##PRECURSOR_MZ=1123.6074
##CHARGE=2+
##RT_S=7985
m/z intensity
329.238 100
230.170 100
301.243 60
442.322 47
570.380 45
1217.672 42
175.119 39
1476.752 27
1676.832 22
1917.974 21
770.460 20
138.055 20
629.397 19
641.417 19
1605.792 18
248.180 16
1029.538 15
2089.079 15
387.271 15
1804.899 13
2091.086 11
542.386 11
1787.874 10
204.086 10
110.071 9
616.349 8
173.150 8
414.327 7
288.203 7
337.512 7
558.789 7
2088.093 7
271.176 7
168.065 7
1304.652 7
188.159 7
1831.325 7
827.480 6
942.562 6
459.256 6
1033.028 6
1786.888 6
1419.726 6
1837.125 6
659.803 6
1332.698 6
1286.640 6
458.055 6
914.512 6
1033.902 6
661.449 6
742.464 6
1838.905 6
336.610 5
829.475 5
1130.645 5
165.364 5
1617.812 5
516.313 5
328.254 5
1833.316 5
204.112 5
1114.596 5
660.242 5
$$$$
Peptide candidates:
#1 [+229.1629]-VIQAEGSDSSTLAEIEVLR, probability 0.99
Modifications: a TMT 6/10/11-plex tag on the N-terminus; Molecular formula: C93[13C]4H165N24[15N]O35; Calculated monoisotopic mass: 2245.2004 Da; Precursor mass error: -0.1 ppm; Explained intensity: 78%; From protein: Leucine zipper protein 1 (Luzp1, Q8R4U7); Taxon: Mus musculus; Measured neutral mass: 2245.200 Da
Interpreted peaks: b1+ = 329.24, cleaved tag = 230.17, a1+ = 301.24, b2+ = 442.32, b3+ = 570.38, y11+ = 1217.67, y1+ = 175.12, y14+ = 1476.75, y16+ = 1676.83, y18+ = 1917.97, b5+ = 770.46, y5+ = 629.40, b4+ = 641.42, y15+ = 1605.79, b8+ = 1029.54, y3+ = 387.27, y17+ = 1804.90, a3+ = 542.39, y17-NH3+ = 1787.87, a2+ = 414.33, y2+ = 288.20, y2-NH3+ = 271.18, b11+ = 1304.65, b6+ = 827.48, y8+ = 942.56, y17-H2O+ = 1786.89, y13+ = 1419.73, y12+ = 1332.70, b11-H2O+ = 1286.64, b7+ = 914.51, a5+ = 742.46, y7+ = 829.48, y10+ = 1130.65, b14+ = 1617.81, y4+ = 516.31, p-H2O++ = 1114.60

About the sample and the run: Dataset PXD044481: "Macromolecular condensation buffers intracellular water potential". The biological source of the sample is Mus musculus. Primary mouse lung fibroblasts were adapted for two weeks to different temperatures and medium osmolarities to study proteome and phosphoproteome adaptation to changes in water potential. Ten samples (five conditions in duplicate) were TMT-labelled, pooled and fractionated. Sample details: material: primary lung fibroblasts; tmt channels: control, hypoosmotic, hyperosmotic, low temperature, high temperature (duplicates) mixed in one run. Digestion protease: trypsin. Spectra were recorded on Q Exactive using HCD fragmentation.